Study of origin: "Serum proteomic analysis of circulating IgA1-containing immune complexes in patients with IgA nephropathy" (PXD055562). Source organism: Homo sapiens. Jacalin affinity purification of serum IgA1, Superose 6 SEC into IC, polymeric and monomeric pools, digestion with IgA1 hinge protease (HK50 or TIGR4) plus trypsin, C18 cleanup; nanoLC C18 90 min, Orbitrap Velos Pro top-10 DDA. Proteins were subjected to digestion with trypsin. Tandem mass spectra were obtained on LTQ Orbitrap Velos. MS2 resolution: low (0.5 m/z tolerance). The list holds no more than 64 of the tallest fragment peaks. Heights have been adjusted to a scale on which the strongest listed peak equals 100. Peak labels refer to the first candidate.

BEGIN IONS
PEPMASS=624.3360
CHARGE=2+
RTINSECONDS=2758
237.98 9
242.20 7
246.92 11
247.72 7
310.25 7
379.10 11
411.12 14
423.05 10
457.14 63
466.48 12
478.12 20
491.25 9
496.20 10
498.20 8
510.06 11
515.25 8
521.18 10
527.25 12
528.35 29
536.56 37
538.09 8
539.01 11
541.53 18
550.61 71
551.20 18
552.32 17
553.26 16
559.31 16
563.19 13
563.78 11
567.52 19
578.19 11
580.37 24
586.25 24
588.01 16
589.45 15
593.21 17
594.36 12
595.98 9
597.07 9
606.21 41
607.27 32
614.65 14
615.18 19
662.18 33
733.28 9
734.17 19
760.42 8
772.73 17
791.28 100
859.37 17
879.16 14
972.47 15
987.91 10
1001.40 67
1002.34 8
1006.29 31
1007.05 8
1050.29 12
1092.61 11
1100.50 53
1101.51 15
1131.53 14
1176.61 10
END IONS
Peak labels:
791.28 b6
550.61 b9++
1001.40 b8
457.14 y4
1100.50 b9
662.18 b5
1006.29 y8
586.25 y5
615.18 precursor-H2O++
1101.51 b9 13C
246.92 y2
733.28 y6
515.25 b4
498.20 b4-NH3
1002.34 b8 13C
242.20 b2
First choice: LKSWFEPLVE, probability 0.99
Mods: none | Elemental formula: C61H90N12O16 | Calculated monoisotopic mass: 1246.6598 Da | Matched intensity: 43% | Backbone bonds with an ion: 6 of 9 | Source protein: Apolipoprotein E (APOE, P02649) | Residues: 279-288 | Taxon: Homo sapiens | Measured neutral mass: 1246.657 Da | Residues whose order the peaks leave open: L1-K2, S3-W4, P7-L8